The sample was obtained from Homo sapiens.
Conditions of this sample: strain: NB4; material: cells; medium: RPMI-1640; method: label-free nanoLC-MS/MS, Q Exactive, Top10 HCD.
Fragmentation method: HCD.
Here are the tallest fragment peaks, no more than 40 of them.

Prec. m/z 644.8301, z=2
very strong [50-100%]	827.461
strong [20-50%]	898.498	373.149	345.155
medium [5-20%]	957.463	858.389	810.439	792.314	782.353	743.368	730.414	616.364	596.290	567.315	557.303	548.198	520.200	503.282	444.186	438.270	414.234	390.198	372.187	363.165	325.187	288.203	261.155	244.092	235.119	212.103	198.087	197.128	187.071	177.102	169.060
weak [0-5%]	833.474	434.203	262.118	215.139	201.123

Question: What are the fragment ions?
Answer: 827.461: y7 | 898.498: y8 | 373.149: b4-H2O | 503.282: y4 | 325.187: int PNI | 414.234: y7++ | 212.103: int PN | 261.155: y2 | 244.092: b3 | 390.198: y3 | 730.414: y6 | 810.439: y7-NH3 | 169.060: b2-H2O | 567.315: int PNILE | 372.187: y3-H2O | 438.270: int PNIL | 187.071: b2 | 444.186: b5-H2O | 616.364: y5 | 262.118: int GGF

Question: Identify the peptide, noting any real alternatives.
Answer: EGGFAPNILENK
ID confidence: 99%